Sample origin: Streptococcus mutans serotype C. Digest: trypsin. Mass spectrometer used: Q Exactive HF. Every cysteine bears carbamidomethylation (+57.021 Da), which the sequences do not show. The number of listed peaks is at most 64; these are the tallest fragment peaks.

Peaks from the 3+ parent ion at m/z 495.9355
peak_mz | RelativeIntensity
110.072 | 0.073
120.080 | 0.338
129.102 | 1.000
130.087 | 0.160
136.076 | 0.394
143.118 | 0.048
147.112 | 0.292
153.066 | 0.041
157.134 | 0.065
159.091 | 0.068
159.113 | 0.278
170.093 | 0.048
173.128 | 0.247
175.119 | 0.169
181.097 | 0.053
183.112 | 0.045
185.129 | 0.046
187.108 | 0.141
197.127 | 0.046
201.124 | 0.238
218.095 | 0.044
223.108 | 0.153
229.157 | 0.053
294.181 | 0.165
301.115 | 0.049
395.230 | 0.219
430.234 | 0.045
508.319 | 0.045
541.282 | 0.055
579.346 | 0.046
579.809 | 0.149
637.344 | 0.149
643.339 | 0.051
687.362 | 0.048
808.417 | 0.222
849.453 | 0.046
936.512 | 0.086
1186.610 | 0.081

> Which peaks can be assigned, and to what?
y1 +K at 147.112; y2 +F at 294.181; y3 +T at 395.230; y4 +I at 508.319; y5 +A at 579.346; y7 +ND at 808.417; y8 +K at 936.512; y10 +SY at 1186.610; y11²⁺ +V at 643.339; b2 +IS at 201.124; y1-H2O at 129.102; y1-NH3 at 130.087; y9-H2O²⁺ at 541.282; b2-H2O at 183.112; a2 at 173.128; int AI-CO at 157.134; int SV-CO at 159.113; int AI at 185.129; int SV at 187.108; int NDA at 301.115; F immonium at 120.080; Y immonium at 136.076

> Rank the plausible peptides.
ISVSYKNDAITFK (0.99)

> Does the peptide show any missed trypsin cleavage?
Total missed: 1 (after K6).

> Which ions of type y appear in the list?
y1, y2, y3, y4, y5, y7, y8, y10 and y11.

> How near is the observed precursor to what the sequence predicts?
By calculation the m/z is 495.9364, which means an error of -1.9 ppm.

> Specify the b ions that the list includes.
b2.